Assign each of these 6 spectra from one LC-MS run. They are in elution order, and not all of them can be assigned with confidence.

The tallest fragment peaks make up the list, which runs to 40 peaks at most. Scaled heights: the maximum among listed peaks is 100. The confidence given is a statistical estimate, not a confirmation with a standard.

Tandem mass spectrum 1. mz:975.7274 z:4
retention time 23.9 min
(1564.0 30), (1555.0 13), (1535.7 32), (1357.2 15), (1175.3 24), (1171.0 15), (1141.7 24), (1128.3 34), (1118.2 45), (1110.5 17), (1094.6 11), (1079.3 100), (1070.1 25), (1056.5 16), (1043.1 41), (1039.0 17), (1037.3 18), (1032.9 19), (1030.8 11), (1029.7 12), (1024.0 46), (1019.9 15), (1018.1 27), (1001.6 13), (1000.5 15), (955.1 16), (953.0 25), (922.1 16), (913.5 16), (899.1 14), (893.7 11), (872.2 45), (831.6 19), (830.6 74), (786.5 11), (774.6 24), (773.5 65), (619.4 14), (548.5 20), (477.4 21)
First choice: none found

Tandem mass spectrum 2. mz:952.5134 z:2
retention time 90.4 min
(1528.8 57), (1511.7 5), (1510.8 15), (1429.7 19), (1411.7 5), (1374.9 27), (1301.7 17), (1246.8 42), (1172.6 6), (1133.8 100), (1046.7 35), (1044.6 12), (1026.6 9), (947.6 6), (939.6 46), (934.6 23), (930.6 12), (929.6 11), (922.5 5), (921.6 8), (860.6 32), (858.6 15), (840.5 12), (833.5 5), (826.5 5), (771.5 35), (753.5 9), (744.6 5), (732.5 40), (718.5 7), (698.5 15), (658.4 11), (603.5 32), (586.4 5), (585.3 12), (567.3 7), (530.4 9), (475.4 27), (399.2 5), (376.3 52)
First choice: DETALQLSVSQEQVK[TMT6plex]
Certainty: 99%
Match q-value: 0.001 | From protein: Thyroid receptor-interacting protein 11 (TRIP11, Q15643)
Annotated peaks: 376.3: y1+, 399.2: b4-H2O+, 475.4: y2+, 530.4: b5+, 567.3: y8++, 603.5: y3+, 658.4: b6+, 732.5: y4+, 744.6: y11++, 753.5: b7-H2O+, 771.5: b7+, 840.5: b8-H2O+, 858.6: b8+, 860.6: y5+, 929.6: y6-H2O+ or a9+, 930.6: y6-NH3+, 939.6: b9-H2O+, 947.6: y6+, 1026.6: b10-H2O+, 1044.6: b10+, 1046.7: y7+, 1133.8: y8+, 1172.6: b11+, 1246.8: y9+, 1301.7: b12+, 1374.9: y10+, 1411.7: b13-H2O+, 1429.7: b13+, 1510.8: b14-H2O+, 1528.8: b14+

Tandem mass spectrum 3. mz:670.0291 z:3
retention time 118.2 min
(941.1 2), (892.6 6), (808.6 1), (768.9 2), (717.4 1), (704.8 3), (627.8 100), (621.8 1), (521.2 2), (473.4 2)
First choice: GAPPSSNIEDFHGLLPK[TMT6plex]
Certainty: 25%
Not ruled out: something unlisted [75%]
Annotated peaks: 473.4: y2+, 627.8: y15+++, 768.9: b15++

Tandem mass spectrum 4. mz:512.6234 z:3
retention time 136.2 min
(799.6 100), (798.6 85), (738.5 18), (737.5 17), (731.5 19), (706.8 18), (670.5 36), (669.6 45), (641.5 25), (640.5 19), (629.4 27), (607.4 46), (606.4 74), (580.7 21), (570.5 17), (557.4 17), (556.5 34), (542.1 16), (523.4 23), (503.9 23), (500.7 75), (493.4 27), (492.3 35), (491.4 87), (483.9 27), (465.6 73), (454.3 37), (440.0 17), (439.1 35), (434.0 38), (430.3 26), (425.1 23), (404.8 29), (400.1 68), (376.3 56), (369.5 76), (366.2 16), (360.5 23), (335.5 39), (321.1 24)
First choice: [TMT6plex]-VNLLEMDDK[TMT6plex] with an M+1 precursor
Certainty: 85%
Not ruled out: [TMT6plex]-VN[Deamidated]LLEMDDK[TMT6plex] [10%]
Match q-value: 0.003 | From protein: Serine/threonine-protein kinase Chk1 (CHEK1, O14757)
Annotated peaks, taking the likeliest candidate: 335.5: b4++, 360.5: y4-H2O++, 369.5: y4++, 376.3: y1+, 400.1: b5++, 434.0: y5++, 465.6: b6++, 491.4: y2+, 492.3: y2+ 13C, 556.5: b3+, 580.7: b8++, 606.4: y3+, 669.6: b4+, 737.5: y4+, 798.6: b5+

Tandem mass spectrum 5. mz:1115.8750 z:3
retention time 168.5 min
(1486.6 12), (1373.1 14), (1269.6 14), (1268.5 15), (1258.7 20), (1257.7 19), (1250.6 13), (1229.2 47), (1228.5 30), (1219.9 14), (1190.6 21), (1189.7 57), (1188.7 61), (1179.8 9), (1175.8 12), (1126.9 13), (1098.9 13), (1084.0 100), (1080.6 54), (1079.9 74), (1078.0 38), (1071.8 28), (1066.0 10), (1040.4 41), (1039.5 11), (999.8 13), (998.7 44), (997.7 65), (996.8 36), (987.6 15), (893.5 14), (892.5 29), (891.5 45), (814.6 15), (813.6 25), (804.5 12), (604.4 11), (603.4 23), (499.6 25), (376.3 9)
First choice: [TMT6plex]-MQNNSSPSISPNTSFTSDGS[Phospho]PSPLGGIK[TMT6plex]
Certainty: 40%
Not ruled out: [TMT6plex]-MQNNSSPSISPNTSFTS[Phospho]DGSPSPLGGIK[TMT6plex] [10%]; [TMT6plex]-MQNNSSPSISPNTS[Phospho]FTSDGSPSPLGGIK[TMT6plex] [10%]; [TMT6plex]-MQNNSSPSISPNTSFTSDGSPS[Phospho]PLGGIK[TMT6plex] [5%]; something unlisted [35%]
Annotated peaks, taking the likeliest candidate: 376.3: y1+, 499.6: y8++, 603.4: b3+ or y4+, 804.5: b5+, 813.6: y6+, 814.6: y6+ 13C, 891.5: b6+, 892.5: b6+ 13C, 987.6: y17++, 996.8: b17-H2O++, 997.7: y8+, 998.7: y8+ 13C, 1079.9: y19++, 1179.8: y21++, 1188.7: b9+, 1189.7: b9+ 13C, 1228.5: y22++, 1257.7: b10-H2O+, 1258.7: b10-NH3+, 1486.6: b12+

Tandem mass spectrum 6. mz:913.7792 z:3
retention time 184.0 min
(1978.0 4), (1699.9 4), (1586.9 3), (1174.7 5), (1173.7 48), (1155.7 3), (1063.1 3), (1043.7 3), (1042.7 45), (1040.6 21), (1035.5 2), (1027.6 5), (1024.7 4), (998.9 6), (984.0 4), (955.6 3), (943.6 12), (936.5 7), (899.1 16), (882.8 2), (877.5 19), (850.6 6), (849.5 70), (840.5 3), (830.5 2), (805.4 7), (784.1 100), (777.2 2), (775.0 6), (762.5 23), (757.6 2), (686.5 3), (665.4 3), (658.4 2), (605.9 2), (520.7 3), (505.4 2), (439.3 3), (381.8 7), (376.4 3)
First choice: VLEC[Carbamidomethyl]LASGIVMPDGSGIYDPC[Carbamidomethyl]EK[TMT6plex]
Certainty: 99%
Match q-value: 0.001 | From protein: Interleukin enhancer-binding factor 3 (ILF3, Q12906)
Annotated peaks: 376.4: y1+, 381.8: y4++, 439.3: y5++, 505.4: y2+, 605.9: y8++, 658.4: a6+, 665.4: y3+, 686.5: b6+, 762.5: y4+, 775.0: y12-H2O++, 784.1: y12++, 830.5: b8+, 840.5: y13-H2O++, 849.5: y13++, 877.5: y5+, 899.1: y14++, 943.6: b9+, 955.6: y15++, 984.0: y16++, 1024.7: b10-H2O+, 1027.6: y17++, 1040.6: y6+, 1042.7: b10+, 1043.7: b10+ 13C, 1063.1: y18++, 1155.7: b11-H2O+, 1173.7: b11+, 1174.7: b11+ 13C, 1586.9: b16+, 1699.9: b17+, 1978.0: b19+

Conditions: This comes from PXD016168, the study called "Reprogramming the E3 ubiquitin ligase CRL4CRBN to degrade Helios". The sample derives from Homo sapiens. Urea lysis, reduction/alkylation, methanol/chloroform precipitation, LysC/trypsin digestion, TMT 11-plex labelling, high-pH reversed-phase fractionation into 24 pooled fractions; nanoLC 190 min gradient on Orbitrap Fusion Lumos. Recorded for this sample: run type: fraction series; strain: Jurkat; material: cells; health: T-cell acute lymphoblastic leukemia cell line; time: 4 hours; tmt channels: vehicle (DMSO) x3, ALV1 1 µM, ALV2 1 µM; fraction: 20. Protease used: trypsin. Acquisition details: instrument Orbitrap Fusion Lumos, fragmentation CID. Fragment masses are of low resolution, good to about 0.5 m/z.